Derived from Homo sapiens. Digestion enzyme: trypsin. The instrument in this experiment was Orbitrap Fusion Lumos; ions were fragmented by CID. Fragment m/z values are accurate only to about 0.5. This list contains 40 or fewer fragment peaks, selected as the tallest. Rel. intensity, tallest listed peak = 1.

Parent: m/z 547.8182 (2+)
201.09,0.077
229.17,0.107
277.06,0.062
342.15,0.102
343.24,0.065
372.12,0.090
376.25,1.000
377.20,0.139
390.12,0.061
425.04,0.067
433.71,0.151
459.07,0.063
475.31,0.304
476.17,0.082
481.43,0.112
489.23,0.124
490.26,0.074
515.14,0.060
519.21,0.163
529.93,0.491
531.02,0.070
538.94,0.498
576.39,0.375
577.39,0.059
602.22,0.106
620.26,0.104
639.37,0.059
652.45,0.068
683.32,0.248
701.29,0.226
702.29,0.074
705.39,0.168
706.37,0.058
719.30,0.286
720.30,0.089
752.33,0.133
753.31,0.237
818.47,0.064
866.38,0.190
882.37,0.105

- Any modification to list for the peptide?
  Yes, the peptide is modified: a TMT 6/10/11-plex tag on K7.

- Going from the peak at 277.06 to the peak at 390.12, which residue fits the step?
  A gap of 113.06 fits leucine or isoleucine (L/I), residue mass 113.08.

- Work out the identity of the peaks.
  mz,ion
277.06,b(2)
372.12,b(3)-H2O
376.25,y(1)
377.20,y(1) isotope
390.12,b(3)
475.31,y(2)
476.17,y(2) isotope
519.21,b(4)
538.94,p-H2O 2+
576.39,y(3)
577.39,y(3) isotope
602.22,b(5)-H2O
620.26,b(5)
701.29,b(6)-H2O
702.29,b(6)-H2O isotope
705.39,y(4)
706.37,y(4) isotope
719.30,b(6)
720.30,b(6) isotope
818.47,y(5)

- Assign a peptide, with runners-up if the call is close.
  {"EFLETVK[TMT6plex]": 0.99}

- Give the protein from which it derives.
  Core histone macro-H2A.2 (MACROH2A2, Q9P0M6), residues 240 to 246.

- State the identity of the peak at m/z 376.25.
  m/z 376.25 is assigned as y(1), that is, the last residue (K), charge 1+.

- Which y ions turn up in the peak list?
  y1, y2, y3, y4 and y5.

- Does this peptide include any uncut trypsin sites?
  No site was missed.